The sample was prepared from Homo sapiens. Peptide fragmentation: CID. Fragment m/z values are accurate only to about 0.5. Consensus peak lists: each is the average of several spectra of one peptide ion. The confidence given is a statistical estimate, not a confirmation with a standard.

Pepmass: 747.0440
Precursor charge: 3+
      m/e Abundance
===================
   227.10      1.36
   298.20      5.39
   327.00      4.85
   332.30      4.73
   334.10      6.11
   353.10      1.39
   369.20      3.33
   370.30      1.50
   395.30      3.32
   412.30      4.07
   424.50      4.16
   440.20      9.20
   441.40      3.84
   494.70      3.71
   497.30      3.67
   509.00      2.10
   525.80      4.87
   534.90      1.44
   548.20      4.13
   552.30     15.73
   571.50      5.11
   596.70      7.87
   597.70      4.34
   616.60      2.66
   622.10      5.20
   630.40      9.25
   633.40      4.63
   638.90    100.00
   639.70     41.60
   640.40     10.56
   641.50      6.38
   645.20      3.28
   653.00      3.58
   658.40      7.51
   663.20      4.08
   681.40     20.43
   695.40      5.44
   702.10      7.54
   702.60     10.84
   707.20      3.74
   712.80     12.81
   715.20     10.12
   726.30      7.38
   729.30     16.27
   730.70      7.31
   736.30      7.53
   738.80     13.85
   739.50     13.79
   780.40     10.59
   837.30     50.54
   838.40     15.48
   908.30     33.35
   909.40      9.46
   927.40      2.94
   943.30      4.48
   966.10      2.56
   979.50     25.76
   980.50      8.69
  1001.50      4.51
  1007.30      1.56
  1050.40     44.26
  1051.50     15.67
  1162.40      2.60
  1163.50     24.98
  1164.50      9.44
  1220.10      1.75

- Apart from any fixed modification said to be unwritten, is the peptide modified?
  Yes, specifically oxidation on M2.

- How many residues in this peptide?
  It has 19 residues.

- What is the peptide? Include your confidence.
  RM(+15.99)ESTRWLLAAAGVEFEEK
Estimated confidence: 0.98

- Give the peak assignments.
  {"y10(2+)": 525.80, "y4": 552.30, "y12(2+)": 638.90, "y5-H2O": 663.20, "y5": 681.40, "b12(2+)": 702.10, "y6": 780.40, "y7": 837.30, "y7 M+1": 838.40, "y8": 908.30, "y8 M+1": 909.40, "y9": 979.50, "y9 M+1": 980.50, "y10": 1050.40, "y10 M+1": 1051.50, "y11": 1163.50, "y11 M+1": 1164.50}